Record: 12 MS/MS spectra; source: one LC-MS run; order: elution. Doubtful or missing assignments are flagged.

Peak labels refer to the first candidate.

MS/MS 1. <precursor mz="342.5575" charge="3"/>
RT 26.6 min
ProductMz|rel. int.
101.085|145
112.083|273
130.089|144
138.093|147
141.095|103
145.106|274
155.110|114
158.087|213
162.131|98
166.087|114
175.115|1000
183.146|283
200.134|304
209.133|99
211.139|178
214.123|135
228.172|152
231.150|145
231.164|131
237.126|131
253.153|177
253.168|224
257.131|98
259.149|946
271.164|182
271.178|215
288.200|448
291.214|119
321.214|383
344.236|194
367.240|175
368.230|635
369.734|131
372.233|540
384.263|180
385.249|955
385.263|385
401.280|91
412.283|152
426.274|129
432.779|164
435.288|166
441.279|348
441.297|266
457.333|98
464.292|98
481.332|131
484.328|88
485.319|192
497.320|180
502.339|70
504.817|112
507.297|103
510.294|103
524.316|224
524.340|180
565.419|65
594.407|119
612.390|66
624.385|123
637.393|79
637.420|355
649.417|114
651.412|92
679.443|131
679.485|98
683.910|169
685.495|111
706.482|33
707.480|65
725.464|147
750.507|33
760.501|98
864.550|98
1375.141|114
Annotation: 175.115 is y(1) +R, 288.200 is y(2) +L, 385.249 is y(3) +P, 271.178 is y(4)^2 +R, 384.263 is y(6)^2 +LL, 259.149 is b(1) +[+144.1021]-N, 372.233 is b(2) +L, 485.319 is b(3) +L, 321.214 is b(4)^2 +R, 369.734 is b(5)^2 +P, 426.274 is b(6)^2 +L, 158.087 is y(1)-17, 367.240 is y(3)-18, 368.230 is y(3)-17, 524.316 is y(4)-17, 624.385 is b(4)-17, 231.150 is a(1), 344.236 is a(2), 145.106 is whole tag
Putative peptide: [+144.1021]-NLLRPLR
Match confidence: 0.70
Competing matches: another sequence or form 0.30

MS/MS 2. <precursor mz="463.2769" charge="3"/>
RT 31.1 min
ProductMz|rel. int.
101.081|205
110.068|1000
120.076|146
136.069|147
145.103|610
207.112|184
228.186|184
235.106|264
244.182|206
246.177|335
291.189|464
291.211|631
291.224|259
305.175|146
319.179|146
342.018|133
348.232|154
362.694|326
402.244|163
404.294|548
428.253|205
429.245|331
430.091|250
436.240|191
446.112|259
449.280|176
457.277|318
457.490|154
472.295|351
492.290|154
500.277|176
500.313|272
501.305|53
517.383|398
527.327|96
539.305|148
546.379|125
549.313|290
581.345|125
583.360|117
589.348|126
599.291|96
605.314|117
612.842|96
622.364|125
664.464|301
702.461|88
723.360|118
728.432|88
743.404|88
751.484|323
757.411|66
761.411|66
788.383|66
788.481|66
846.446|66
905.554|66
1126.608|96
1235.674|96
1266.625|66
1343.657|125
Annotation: 291.211 is y(1) +K[+144.1021], 404.294 is y(2) +I, 517.383 is y(3) +I, 664.464 is y(4) +F, 751.484 is y(5) +S, 244.182 is b(1) +[+144.1021]-V, 319.179 is b(5)^2, 362.694 is b(6)^2 +S, 549.313 is b(9)^2 +FII, 457.277 is prec-18^3
Putative peptide: [+144.1021]-VANAHSFIIK[+144.1021]
Match confidence: 0.65
Competing matches: another sequence or form 0.35

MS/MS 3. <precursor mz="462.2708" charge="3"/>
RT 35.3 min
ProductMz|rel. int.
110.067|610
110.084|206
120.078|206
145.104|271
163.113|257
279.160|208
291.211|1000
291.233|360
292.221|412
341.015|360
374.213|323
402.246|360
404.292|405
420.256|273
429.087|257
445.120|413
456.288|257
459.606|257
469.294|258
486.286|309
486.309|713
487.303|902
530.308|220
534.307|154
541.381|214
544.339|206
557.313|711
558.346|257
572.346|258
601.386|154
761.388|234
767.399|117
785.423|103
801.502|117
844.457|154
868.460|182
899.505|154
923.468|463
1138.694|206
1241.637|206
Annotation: 291.211 is y(1) +K[+144.1021], 404.292 is y(2) +I, 785.423 is y(5) +EDH, 374.213 is b(3) +[+144.1021]-AAS, 487.303 is b(4) +I, 844.457 is b(7) +LED, 767.399 is y(5)-18, 469.294 is b(4)-18
Putative peptide: [+144.1021]-AASILEDHIK[+144.1021]
Match confidence: 0.90

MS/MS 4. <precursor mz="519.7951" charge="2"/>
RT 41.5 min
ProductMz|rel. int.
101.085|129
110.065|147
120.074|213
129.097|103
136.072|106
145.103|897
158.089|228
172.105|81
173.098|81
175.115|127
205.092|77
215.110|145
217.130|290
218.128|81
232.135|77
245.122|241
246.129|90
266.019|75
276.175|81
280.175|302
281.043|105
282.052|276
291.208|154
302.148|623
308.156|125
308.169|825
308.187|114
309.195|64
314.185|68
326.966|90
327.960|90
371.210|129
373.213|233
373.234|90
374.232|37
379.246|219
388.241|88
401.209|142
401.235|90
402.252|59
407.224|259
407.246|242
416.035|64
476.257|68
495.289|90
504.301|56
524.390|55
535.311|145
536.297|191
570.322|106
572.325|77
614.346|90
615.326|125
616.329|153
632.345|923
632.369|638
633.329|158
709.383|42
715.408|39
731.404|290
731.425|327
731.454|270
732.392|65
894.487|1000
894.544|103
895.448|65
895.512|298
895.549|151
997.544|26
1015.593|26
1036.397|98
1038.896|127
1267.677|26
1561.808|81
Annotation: none made
Putative peptide: no confident match

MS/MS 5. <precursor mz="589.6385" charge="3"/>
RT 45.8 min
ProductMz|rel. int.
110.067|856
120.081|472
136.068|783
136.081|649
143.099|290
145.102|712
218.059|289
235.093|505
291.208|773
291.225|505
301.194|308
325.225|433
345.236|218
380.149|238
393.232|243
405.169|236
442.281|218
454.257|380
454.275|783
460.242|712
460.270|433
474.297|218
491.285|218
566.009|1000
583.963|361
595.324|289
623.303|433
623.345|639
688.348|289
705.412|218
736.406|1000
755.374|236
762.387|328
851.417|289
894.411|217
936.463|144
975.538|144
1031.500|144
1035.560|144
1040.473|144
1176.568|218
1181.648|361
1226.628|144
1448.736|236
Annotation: 291.208 is y(1) +K[+144.1021], 454.275 is y(2) +Y, 1031.500 is y(6), 460.242 is b(3) +[+144.1021]-VTD, 623.303 is b(4) +Y, 736.406 is b(5) +L, 1176.568 is b(8) +YYN, 688.348 is y(4)-17, 851.417 is y(5)-17, 583.963 is prec-17^3
Putative peptide: [+144.1021]-VTDYLYYNHYK[+144.1021]
Match confidence: 0.75
Competing matches: another sequence or form 0.25

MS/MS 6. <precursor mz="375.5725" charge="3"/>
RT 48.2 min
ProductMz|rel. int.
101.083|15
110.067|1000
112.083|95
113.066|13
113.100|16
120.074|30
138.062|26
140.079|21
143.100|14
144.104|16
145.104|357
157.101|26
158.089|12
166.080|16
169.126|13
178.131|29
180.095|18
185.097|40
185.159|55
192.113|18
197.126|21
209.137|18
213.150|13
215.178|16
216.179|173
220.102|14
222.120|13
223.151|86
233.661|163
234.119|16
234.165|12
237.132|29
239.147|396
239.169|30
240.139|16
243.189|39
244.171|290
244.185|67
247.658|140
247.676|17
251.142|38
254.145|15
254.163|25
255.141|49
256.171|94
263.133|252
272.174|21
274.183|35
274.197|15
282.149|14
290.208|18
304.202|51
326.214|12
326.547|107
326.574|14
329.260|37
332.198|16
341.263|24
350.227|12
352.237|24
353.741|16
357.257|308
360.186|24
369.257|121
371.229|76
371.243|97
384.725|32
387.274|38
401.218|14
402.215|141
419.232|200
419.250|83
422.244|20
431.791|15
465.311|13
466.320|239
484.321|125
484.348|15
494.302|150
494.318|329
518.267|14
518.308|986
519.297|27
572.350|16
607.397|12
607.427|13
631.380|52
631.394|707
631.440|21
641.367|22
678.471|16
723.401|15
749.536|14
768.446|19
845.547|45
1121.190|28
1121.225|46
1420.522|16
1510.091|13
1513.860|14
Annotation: none made
Putative peptide: unassigned

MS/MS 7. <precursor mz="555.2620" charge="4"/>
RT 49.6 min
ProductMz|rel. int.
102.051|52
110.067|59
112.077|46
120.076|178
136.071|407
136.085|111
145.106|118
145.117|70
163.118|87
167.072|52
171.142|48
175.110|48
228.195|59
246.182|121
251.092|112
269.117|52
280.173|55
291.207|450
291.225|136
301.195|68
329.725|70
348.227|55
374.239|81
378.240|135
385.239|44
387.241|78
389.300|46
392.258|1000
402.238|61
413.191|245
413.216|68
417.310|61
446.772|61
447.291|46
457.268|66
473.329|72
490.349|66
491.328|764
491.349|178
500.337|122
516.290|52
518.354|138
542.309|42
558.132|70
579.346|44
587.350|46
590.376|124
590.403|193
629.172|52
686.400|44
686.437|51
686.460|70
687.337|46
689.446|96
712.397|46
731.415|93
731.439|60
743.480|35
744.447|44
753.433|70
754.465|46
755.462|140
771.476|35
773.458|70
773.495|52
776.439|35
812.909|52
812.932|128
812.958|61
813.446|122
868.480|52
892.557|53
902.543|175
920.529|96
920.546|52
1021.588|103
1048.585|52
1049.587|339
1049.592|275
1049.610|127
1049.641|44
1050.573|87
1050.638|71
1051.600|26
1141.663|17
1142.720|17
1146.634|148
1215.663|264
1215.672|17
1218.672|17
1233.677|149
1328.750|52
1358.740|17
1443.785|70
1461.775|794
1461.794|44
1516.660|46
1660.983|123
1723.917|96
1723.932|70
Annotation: none made
Putative peptide: unidentified

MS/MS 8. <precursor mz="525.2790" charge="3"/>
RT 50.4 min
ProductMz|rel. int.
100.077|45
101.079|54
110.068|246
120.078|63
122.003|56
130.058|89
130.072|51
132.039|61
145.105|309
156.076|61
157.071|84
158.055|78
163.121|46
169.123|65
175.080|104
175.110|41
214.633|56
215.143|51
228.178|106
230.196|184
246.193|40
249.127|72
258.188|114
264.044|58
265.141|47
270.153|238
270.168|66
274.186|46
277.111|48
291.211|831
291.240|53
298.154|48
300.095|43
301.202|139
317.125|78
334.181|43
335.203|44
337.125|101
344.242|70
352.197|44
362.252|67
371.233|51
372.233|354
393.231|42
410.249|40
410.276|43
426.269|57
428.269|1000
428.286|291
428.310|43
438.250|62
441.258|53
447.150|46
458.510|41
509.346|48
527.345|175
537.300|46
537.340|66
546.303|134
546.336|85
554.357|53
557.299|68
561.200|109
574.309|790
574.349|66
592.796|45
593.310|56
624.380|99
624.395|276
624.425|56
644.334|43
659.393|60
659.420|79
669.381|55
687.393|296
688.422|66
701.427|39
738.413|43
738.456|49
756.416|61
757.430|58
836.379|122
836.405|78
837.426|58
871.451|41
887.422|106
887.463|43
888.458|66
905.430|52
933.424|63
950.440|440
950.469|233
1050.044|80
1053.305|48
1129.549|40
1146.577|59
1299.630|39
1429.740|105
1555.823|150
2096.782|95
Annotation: 291.211 is y(1) +K[+144.1021], 428.269 is y(2) +H, 527.345 is y(3) +V, 301.202 is b(2) +[+144.1021]-GV, 905.430 is b(7), 1146.577 is b(10) +AAV, 274.186 is y(1)-17, 887.422 is b(7)-18, 1129.549 is b(10)-17
Putative peptide: [+144.1021]-GVIPC[+45.9877]MNAAVHK[+144.1021]
Match confidence: 0.45
Competing matches: another sequence or form 0.55

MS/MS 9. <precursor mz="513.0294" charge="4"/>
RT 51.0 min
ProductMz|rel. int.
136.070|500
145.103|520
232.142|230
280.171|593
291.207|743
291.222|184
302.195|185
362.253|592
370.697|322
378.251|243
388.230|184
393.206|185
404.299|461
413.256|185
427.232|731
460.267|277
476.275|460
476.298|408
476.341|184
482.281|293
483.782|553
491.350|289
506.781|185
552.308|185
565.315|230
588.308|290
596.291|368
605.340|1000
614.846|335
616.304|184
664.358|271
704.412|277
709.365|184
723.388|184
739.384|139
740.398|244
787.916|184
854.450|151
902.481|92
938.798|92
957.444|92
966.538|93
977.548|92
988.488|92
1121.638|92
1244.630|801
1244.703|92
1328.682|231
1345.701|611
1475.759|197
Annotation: none made
Putative peptide: no reliable match

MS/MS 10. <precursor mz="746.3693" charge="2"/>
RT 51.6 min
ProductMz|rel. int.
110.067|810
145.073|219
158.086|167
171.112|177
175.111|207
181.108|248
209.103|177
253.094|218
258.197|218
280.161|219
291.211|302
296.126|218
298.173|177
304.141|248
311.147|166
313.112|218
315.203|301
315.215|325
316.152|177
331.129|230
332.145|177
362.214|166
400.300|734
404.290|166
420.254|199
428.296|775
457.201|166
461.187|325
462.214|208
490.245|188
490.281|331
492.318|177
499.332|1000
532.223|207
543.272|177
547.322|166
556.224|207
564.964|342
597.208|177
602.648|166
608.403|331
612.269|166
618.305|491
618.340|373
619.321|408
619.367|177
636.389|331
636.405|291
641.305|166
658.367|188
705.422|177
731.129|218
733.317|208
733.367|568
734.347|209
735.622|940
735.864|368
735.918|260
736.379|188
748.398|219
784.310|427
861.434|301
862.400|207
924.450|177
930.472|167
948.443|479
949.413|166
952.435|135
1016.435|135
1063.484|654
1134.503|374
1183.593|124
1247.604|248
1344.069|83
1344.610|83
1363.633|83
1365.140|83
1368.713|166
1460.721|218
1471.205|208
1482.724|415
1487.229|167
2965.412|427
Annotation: none made
Putative peptide: not identified

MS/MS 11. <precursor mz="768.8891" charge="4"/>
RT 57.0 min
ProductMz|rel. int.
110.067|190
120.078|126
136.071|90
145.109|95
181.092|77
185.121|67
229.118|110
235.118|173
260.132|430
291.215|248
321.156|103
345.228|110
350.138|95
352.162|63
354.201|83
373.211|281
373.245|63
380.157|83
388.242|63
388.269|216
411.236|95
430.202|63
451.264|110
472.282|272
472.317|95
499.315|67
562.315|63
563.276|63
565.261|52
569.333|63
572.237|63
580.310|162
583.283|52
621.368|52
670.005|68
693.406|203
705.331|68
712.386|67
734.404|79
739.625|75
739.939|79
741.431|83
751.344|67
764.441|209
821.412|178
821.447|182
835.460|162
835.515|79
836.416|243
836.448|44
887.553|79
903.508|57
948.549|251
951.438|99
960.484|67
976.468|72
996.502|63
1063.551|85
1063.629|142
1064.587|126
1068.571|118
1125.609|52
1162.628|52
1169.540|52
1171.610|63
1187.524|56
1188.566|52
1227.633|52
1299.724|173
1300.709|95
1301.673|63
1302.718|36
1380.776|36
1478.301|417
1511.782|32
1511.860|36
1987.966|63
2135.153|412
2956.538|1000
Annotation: none made
Putative peptide: no reliable match

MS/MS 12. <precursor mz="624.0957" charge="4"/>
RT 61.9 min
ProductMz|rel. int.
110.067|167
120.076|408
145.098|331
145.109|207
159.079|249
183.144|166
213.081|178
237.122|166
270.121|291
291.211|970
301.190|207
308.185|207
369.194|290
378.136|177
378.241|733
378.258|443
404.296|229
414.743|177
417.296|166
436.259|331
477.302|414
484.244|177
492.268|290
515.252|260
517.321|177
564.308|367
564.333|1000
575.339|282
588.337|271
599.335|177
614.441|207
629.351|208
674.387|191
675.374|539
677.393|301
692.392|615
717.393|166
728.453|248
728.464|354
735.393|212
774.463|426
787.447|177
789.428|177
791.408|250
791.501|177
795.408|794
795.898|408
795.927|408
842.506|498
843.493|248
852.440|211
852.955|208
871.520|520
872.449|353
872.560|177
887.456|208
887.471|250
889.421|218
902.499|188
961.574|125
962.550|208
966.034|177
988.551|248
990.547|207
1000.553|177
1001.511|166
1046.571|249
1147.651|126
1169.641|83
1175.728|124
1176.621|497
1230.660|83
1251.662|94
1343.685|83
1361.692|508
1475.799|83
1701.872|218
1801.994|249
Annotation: 291.211 is y(1) +K[+144.1021], 378.241 is y(2) +S, 564.333 is y(3) +W, 692.392 is y(4) +Q, 728.453 is b(4), 842.506 is b(5) +N, 1046.571 is b(7) +FG, 1361.692 is b(10) +EEG, 795.408 is b(12)^2 +ID, 674.387 is y(4)-18, 1343.685 is b(10)-18, 145.109 is whole tag
Putative peptide: [+144.1021]-K[+144.1021]PVDNFGEEGIDIVQWSK[+144.1021]
Match confidence: 0.95

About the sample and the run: Origin (species): Arabidopsis thaliana. Sample details: material: root; fraction: SCX fraction 48. Proteolysis: trypsin. The experiment used TripleTOF 5600 as its mass spectrometer.